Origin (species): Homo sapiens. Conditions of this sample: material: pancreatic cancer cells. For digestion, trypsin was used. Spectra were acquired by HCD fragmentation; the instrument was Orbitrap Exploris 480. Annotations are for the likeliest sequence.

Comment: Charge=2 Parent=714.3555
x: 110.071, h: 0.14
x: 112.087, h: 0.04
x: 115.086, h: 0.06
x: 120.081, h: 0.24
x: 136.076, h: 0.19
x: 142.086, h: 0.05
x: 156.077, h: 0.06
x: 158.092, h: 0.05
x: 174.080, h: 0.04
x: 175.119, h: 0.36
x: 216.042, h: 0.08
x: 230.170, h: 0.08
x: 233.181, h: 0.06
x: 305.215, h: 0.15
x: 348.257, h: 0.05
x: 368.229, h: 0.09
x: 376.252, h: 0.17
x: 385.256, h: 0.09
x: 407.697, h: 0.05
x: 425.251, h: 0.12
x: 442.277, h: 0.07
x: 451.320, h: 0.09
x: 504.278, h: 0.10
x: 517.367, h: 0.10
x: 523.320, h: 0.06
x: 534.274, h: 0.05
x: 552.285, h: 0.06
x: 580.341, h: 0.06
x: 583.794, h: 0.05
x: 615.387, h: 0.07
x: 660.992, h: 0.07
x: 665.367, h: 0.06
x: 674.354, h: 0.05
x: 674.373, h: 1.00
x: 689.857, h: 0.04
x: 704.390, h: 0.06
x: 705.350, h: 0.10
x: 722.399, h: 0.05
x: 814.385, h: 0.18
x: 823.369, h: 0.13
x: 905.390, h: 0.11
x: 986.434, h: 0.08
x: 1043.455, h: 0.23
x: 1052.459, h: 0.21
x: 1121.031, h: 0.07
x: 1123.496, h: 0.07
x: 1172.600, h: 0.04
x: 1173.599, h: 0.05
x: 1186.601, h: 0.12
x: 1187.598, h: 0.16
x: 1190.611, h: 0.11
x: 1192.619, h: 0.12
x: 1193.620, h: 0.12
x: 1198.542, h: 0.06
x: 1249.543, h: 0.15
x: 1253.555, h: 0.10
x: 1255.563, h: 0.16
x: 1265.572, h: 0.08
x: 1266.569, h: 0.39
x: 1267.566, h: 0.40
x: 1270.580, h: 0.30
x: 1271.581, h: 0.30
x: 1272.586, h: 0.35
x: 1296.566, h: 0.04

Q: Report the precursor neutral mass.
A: First m/z − 1.00728, then × 2: 1426.696 Da.

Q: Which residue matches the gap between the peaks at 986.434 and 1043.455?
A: Subtraction gives 57.021, which matches the residue mass of glycine (G) (57.021).

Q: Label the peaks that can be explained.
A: 175.119 = y1; 385.256 = y3; 442.277 = y4; 905.390 = y7; 1052.459 = y8; 376.252 = b1; 523.320 = b2; 580.341 = b3; 823.369 = b4; 986.434 = b5; 1043.455 = b6; 158.092 = y1-NH3; 368.229 = y3-NH3; 425.251 = y4-NH3; 348.257 = a1; 665.367 = prec-H3PO4²⁺; 705.350 = prec-H2O²⁺; 112.087 = imm. R-NH3; 120.081 = imm. F; 136.076 = imm. Y; 216.042 = imm. Y(ph); 305.215 = whole tag

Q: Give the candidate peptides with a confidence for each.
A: [TMTpro]-AFGY[Phospho]YGPLR, confident, 98%